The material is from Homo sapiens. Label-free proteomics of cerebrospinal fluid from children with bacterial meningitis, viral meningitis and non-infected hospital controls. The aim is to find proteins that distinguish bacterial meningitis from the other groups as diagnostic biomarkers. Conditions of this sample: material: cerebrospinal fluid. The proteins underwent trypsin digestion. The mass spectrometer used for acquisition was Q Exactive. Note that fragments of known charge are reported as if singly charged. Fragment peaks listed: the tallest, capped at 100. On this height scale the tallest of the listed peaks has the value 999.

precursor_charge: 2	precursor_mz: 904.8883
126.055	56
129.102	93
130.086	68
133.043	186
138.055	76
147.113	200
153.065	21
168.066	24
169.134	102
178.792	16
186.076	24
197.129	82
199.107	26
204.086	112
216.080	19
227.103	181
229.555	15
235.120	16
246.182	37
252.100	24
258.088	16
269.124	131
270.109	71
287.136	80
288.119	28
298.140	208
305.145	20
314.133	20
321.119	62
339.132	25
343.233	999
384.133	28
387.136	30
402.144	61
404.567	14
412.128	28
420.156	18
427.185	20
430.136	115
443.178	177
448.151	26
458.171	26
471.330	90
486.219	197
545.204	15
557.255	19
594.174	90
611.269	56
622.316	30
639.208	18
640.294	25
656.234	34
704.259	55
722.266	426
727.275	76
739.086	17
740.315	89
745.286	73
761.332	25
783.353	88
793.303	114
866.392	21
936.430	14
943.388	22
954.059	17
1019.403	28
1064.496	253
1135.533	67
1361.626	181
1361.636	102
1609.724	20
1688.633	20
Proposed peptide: EGTC[+57.0215]PEAPTDEC[+47.9847]KPVK
How sure: 0.90
Lower-ranked matches: none
Modified residues: carbamidomethylation on C4 and trioxidation on C12 | Formula: C72H117N19O31S2 | Bond coverage: 11 of 15 | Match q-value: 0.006 | Source protein: Serotransferrin (TF, P02787) | Protein positions: 347-362 | Taxon: Homo sapiens
Fragment annotation: 129.102 -> y(1)-H2O, 130.086 -> y(1)-NH3, 133.043 -> Imm-C(cam), 147.113 -> y(1), 169.134 -> PV-CO internal, 197.129 -> PV internal, 199.107 -> PT internal, 227.103 -> PE internal, 246.182 -> y(2), 270.109 -> b(3)-H2O, 288.119 -> b(3), 298.140 -> PEA internal, 314.133 -> PTD internal, 343.233 -> y(3), 387.136 -> C[+57.0215]PE internal, 420.156 -> a(4), 430.136 -> b(4)-H2O, 443.178 -> PTDE internal, 448.151 -> b(4), 458.171 -> C[+57.0215]PEA internal, 471.330 -> y(4), 545.204 -> b(5), 594.174 -> PTDEC[+47.9847] internal, 611.269 -> PEAPTD internal, 622.316 -> y(5), 656.234 -> b(6)-H2O, 722.266 -> PTDEC[+47.9847]K internal, 727.275 -> b(7)-H2O, 745.286 -> b(7), 761.332 -> y(13)(2+), 866.392 -> y(7), 943.388 -> b(9), 1064.496 -> y(9), 1135.533 -> y(10), 1361.626 -> y(12)